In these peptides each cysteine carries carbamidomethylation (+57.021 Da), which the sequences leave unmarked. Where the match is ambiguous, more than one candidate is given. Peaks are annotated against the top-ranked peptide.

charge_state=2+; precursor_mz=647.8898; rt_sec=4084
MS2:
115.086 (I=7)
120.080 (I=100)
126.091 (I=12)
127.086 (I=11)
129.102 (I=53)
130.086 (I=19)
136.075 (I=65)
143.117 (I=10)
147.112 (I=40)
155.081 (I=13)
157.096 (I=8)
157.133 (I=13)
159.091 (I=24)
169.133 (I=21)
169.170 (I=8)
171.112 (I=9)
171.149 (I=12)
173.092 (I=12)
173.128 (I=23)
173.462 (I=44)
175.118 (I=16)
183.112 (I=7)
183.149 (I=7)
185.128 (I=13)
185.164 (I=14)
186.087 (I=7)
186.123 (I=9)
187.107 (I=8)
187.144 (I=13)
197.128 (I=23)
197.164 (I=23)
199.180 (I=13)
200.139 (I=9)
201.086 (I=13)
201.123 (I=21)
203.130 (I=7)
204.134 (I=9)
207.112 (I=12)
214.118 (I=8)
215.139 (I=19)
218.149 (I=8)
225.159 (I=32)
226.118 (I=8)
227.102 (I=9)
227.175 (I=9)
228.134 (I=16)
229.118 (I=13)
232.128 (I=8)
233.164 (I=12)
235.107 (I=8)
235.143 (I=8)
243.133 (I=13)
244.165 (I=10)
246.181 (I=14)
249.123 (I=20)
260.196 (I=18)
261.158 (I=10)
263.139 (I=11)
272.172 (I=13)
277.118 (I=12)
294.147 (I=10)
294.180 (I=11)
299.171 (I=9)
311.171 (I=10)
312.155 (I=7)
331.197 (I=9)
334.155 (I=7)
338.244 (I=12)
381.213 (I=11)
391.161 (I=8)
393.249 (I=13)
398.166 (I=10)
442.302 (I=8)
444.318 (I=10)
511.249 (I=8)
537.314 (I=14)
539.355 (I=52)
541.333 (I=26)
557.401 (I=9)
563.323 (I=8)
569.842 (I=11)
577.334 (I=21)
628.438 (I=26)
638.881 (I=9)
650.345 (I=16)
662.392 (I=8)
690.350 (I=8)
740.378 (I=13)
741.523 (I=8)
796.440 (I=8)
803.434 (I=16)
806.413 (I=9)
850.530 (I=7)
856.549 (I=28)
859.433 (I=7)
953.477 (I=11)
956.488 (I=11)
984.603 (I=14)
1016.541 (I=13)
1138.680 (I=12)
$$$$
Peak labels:
147.112	y_1
260.196	y_2
444.318	y_4
557.401	y_5
628.438	y_6
741.523	y_7
856.549	y_8
984.603	y_9
541.333	y_10++
1138.680	y_11
569.842	y_11++
157.096	b_2
214.118	b_3
311.171	b_4
130.086	y_1-NH3
129.102	a_2
186.123	a_3
638.881	precursor-H2O++
398.166	int(GPQD)
Possible identities:
1) GVGPQDIAIAIIK (confidence 0.99)
Mods: none
Formula: C59H103N15O17
Error: -0.5 ppm
Explained intensity: 22%
Bond coverage: 10 of 12
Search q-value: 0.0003
Probable co-eluting peptide: GGIAGFIDAEHALDPVYAK [z=3] - y_2 218.149, b_3 228.134, b_4 299.171, y_3 381.213, y_5 577.334

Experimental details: For digestion, trypsin was used. Instrument = Orbitrap Fusion; fragmentation = HCD.